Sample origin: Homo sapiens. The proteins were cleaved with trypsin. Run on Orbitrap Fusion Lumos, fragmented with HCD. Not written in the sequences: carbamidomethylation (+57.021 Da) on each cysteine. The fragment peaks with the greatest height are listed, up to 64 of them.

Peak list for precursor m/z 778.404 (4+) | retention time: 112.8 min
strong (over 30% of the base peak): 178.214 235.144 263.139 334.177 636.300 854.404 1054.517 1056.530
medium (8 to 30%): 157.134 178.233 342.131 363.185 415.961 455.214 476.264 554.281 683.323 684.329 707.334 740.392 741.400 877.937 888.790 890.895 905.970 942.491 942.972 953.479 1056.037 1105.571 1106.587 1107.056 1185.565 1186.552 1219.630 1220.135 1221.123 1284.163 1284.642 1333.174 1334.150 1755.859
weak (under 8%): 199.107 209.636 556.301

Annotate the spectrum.
235.144 (a2); 263.139 (b2); 334.177 (b3); 342.131 (int. PED); 363.185 (y3); 455.214 (int. LPED); 476.264 (y4); 554.281 (int. PEDLV); 636.300 (y5); 683.323 (int. PEDLVE); 707.334 (y6); 854.404 (y7); 877.937 (y14^2+); 888.790 (y22^3+); 953.479 (y8); 1054.517 (y9); 1056.037 (y17^2+); 1056.530 (y17^2+ M+1); 1105.571 (y18^2+); 1185.565 (y10); 1219.630 (y20^2+); 1220.135 (y20^2+ M+1); 1284.163 (y21^2+); 1284.642 (y11)

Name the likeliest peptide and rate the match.
VYALPEDLVEVKPK[GG]MVMTVFACLMGR, 95%

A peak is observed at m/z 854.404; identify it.
The ion y7 gives the peak at m/z 854.404; it corresponds to the last 7 residues (FACLMGR), charge 1+.

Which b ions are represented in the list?
b2 and b3.

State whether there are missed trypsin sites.
The peptide contains none.